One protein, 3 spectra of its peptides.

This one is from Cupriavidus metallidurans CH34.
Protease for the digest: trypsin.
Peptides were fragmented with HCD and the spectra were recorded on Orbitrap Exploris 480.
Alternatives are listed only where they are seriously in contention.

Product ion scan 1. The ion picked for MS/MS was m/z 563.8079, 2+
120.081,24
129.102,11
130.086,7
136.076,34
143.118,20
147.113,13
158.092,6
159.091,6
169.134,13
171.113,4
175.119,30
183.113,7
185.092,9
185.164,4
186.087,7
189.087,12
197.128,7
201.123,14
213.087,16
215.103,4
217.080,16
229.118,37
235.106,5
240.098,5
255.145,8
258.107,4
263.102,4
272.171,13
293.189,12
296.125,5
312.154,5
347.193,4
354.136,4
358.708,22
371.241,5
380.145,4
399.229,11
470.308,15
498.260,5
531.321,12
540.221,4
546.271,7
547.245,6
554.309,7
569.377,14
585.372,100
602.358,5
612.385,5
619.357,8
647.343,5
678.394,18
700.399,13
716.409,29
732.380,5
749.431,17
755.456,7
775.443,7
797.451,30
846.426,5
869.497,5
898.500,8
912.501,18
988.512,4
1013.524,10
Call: IDTPDPLTVR - 0.99
Matched peaks:
120.081,24 [unknown]
129.102,11 [unknown]
130.086,7 [unknown]
136.076,34 [unknown]
143.118,20 [unknown]
147.113,13 [unknown]
158.092,6 [y1-NH3]
159.091,6 [unknown]
169.134,13 [unknown]
171.113,4 [unknown]
175.119,30 [y1]
183.113,7 [unknown]
185.092,9 [unknown]
185.164,4 [unknown]
186.087,7 [unknown]
189.087,12 [unknown]
197.128,7 [unknown]
201.123,14 [a2]
213.087,16 [unknown]
215.103,4 [unknown]
217.080,16 [unknown]
229.118,37 [b2]
235.106,5 [unknown]
240.098,5 [unknown]
255.145,8 [unknown]
258.107,4 [unknown]
263.102,4 [unknown]
272.171,13 [unknown]
293.189,12 [y5++]
296.125,5 [unknown]
312.154,5 [b3-H2O]
347.193,4 [unknown]
354.136,4 [unknown]
358.708,22 [unknown]
371.241,5 [unknown]
380.145,4 [unknown]
399.229,11 [y7++]
470.308,15 [y4-H2O]
498.260,5 [y9-H2O++]
531.321,12 [unknown]
540.221,4 [unknown]
546.271,7 [unknown]
547.245,6 [unknown]
554.309,7 [unknown]
569.377,14 [unknown]
585.372,100 [y5]
602.358,5 [unknown]
612.385,5 [unknown]
619.357,8 [unknown]
647.343,5 [unknown]
678.394,18 [unknown]
700.399,13 [y6]
716.409,29 [unknown]
732.380,5 [unknown]
749.431,17 [unknown]
755.456,7 [unknown]
775.443,7 [unknown]
797.451,30 [y7]
846.426,5 [unknown]
869.497,5 [unknown]
898.500,8 [y8]
912.501,18 [unknown]
988.512,4 [unknown]
1013.524,10 [y9]
Probable second peptide in the scan: SEYAFSVAVR/2 at m/z 564.79, with 217.080 [b2]; 380.145 [b3]; 531.321 [y5]; 678.394 [y6]; 749.431 [y7]

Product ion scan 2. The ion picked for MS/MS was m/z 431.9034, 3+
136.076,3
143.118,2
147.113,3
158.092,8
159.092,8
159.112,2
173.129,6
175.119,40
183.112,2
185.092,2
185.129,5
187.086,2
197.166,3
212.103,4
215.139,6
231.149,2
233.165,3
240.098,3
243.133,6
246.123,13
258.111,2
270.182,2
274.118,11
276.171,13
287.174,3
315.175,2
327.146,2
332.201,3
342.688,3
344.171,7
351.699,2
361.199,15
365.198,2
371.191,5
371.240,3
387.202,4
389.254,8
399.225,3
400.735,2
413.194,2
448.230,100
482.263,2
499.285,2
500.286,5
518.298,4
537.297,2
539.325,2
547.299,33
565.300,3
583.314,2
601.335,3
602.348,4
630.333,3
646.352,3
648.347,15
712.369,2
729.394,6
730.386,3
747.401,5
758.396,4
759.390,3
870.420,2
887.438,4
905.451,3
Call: FKIEQTVSWR - 0.99
Matched peaks:
136.076,3 [unknown]
143.118,2 [unknown]
147.113,3 [unknown]
158.092,8 [y1-NH3]
159.092,8 [immonium W]
159.112,2 [unknown]
173.129,6 [unknown]
175.119,40 [y1]
183.112,2 [unknown]
185.092,2 [unknown]
185.129,5 [unknown]
187.086,2 [unknown]
197.166,3 [unknown]
212.103,4 [unknown]
215.139,6 [int. IE-CO]
231.149,2 [unknown]
233.165,3 [unknown]
240.098,3 [int. EQ-H2O]
243.133,6 [int. IE]
246.123,13 [int. SW-CO]
258.111,2 [int. EQ]
270.182,2 [unknown]
274.118,11 [int. SW]
276.171,13 [b2]
287.174,3 [unknown]
315.175,2 [unknown]
327.146,2 [unknown]
332.201,3 [unknown]
342.688,3 [unknown]
344.171,7 [y2-NH3]
351.699,2 [unknown]
361.199,15 [y2]
365.198,2 [b6-H2O++]
371.191,5 [int. IEQ]
371.240,3 [b3-H2O]
387.202,4 [unknown]
389.254,8 [b3]
399.225,3 [unknown]
400.735,2 [unknown]
413.194,2 [unknown]
448.230,100 [y3]
482.263,2 [unknown]
499.285,2 [int. KIEQ]
500.286,5 [b4-H2O]
518.298,4 [b4]
537.297,2 [unknown]
539.325,2 [unknown]
547.299,33 [y4]
565.300,3 [y9-NH3++]
583.314,2 [unknown]
601.335,3 [unknown]
602.348,4 [unknown]
630.333,3 [y5-H2O]
646.352,3 [b5]
648.347,15 [y5]
712.369,2 [unknown]
729.394,6 [b6-H2O]
730.386,3 [b6-NH3]
747.401,5 [b6]
758.396,4 [y6-H2O]
759.390,3 [unknown]
870.420,2 [unknown]
887.438,4 [y7-H2O]
905.451,3 [y7]

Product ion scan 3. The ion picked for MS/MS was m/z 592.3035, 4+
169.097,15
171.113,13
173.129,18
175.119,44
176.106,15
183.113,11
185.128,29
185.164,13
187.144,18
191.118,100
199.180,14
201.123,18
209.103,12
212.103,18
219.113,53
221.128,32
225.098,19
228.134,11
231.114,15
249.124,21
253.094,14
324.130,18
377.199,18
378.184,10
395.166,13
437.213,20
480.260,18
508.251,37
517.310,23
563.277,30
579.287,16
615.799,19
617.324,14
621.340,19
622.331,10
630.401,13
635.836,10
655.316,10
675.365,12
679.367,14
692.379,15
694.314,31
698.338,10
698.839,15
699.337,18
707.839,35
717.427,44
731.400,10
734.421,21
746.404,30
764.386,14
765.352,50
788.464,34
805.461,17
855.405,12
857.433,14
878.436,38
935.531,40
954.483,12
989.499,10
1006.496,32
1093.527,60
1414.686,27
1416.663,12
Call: FALADHAIIPSHSQLAMWAMR - 0.99
Matched peaks:
169.097,15 [unknown]
171.113,13 [unknown]
173.129,18 [unknown]
175.119,44 [y1]
176.106,15 [unknown]
183.113,11 [unknown]
185.128,29 [int. AL]
185.164,13 [unknown]
187.144,18 [unknown]
191.118,100 [a2]
199.180,14 [unknown]
201.123,18 [unknown]
209.103,12 [int. HA]
212.103,18 [unknown]
219.113,53 [b2]
221.128,32 [unknown]
225.098,19 [int. SH]
228.134,11 [unknown]
231.114,15 [unknown]
249.124,21 [unknown]
253.094,14 [int. DH]
324.130,18 [int. ADH]
377.199,18 [y3]
378.184,10 [unknown]
395.166,13 [int. ADHA]
437.213,20 [int. LADH]
480.260,18 [unknown]
508.251,37 [unknown]
517.310,23 [unknown]
563.277,30 [y4]
579.287,16 [unknown]
615.799,19 [y10++]
617.324,14 [unknown]
621.340,19 [unknown]
622.331,10 [unknown]
630.401,13 [unknown]
635.836,10 [unknown]
655.316,10 [b6]
675.365,12 [unknown]
679.367,14 [unknown]
692.379,15 [unknown]
694.314,31 [y5]
698.338,10 [unknown]
698.839,15 [y12-H2O++]
699.337,18 [y12-NH3++]
707.839,35 [y12++]
717.427,44 [unknown]
731.400,10 [unknown]
734.421,21 [unknown]
746.404,30 [unknown]
764.386,14 [y13++]
765.352,50 [y6]
788.464,34 [unknown]
805.461,17 [unknown]
855.405,12 [unknown]
857.433,14 [unknown]
878.436,38 [y7]
935.531,40 [unknown]
954.483,12 [unknown]
989.499,10 [unknown]
1006.496,32 [y8]
1093.527,60 [y9]
1414.686,27 [y12]
1416.663,12 [unknown]
Probable second peptide in the scan: FTFASLATLGR/2 at m/z 592.33, with 249.124 [b2]; 517.310 [y5]; 717.427 [y7]; 788.464 [y8]; 935.531 [y9]

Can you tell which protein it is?
Extracellular solute-binding, family 5 ABC-type transporter protein (Rmet_2496, Q1LKF3).

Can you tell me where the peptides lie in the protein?
IDTPDPLTVR (148-157), FKIEQTVSWR (272-281), FALADHAIIPSHSQLAMWAMR (497-517).

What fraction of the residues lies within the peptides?
8%, that is 41 of 538 residues.